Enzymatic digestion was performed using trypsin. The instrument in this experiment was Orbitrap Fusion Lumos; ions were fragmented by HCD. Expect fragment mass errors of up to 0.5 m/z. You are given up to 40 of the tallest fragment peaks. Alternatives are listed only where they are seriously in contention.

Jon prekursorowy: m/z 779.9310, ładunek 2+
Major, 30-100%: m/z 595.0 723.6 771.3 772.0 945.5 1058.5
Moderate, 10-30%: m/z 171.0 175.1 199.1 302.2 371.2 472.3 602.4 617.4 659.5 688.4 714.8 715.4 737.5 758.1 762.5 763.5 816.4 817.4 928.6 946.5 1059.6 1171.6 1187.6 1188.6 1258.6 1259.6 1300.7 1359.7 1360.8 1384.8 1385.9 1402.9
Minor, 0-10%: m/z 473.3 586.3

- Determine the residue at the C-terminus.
  Arginine (R)

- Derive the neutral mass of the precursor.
  1557.847 Da, from (m/z − 1.00728) × 2.

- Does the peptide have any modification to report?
  No, there is none to report.

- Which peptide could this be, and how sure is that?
  IKENETLESALRR
Estimated probability: 0.99

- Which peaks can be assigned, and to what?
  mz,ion
175.1,y1
602.4,y5
945.5,y8
1188.6,y10
595.0,y10 2+
659.5,y11 2+
723.6,y12 2+
371.2,b3
715.4,b6
1384.8,b12
928.6,y8-NH3
1171.6,y10-NH3
1300.7,y11-NH3
586.3,a5
771.3,prec-H2O 2+
946.5,y8 M+1
1385.9,b12 M+1

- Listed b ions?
  b3, b6 and b12.

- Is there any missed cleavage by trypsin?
  2 altogether: after K2 and R12.

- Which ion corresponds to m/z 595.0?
  That's y10 2+ at m/z 595.0, in other words the last 10 residues (NETLESALRR), charge 2+.